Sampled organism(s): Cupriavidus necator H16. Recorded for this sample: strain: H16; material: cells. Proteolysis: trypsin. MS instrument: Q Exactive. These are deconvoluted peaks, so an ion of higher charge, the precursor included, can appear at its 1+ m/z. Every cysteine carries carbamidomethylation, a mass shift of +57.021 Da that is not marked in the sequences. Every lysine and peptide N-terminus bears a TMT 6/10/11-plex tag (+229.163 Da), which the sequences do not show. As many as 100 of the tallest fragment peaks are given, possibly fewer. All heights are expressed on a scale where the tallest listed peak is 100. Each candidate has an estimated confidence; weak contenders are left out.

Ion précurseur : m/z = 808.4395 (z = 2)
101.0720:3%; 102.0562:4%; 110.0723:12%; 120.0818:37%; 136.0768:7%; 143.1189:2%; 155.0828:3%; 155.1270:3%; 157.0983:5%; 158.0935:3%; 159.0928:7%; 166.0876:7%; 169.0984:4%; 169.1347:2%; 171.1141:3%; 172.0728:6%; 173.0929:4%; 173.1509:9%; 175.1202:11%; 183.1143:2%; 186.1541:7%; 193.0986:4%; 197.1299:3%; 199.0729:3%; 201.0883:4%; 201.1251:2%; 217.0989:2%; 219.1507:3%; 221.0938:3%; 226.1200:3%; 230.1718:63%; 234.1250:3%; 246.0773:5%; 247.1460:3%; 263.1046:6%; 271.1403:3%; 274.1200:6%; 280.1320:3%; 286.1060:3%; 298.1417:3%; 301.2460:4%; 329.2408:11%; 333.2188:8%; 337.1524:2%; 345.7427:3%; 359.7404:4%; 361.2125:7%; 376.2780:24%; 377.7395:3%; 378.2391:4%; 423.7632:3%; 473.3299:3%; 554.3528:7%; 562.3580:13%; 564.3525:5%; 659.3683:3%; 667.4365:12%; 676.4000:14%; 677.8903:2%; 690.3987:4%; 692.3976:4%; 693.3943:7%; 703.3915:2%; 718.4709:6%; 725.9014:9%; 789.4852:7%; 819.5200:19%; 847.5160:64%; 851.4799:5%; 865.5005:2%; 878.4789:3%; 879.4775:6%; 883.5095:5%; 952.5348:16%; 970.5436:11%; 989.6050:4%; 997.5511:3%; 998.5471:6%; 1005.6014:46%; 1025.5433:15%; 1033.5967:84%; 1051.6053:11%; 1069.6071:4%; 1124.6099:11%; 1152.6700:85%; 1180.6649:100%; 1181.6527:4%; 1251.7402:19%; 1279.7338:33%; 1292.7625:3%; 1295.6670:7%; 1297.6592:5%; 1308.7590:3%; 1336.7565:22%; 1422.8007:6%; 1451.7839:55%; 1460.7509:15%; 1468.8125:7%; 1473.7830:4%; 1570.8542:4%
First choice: MKEWFVGNF
Est. probability: 99%
Modifications: only the fixed ones | Theoretical neutral mass: 1614.8634 Da | Cleavages seen: 8 of 8 | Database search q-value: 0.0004 | Protein match: Cell division protein FtsA (ftsA, Q0K6M8) | Location: 402-410 | Organism: Cupriavidus necator
Assigned peaks: 102.06 is imm E, 120.08 is imm F, 159.09 is imm W, 166.09 is y1, 230.17 is tag ion, 263.10 is y2-NH3, 271.14 is VGN internal, 280.13 is y2, 333.22 is a1, 337.15 is y3, 361.21 is b1, 718.47 is b2, 725.90 is b8++, 819.52 is a3, 847.52 is b3, 1005.60 is a4, 1033.60 is b4, 1152.67 is a5, 1180.66 is b5, 1251.74 is a6, 1279.73 is b6, 1308.76 is a7, 1336.76 is b7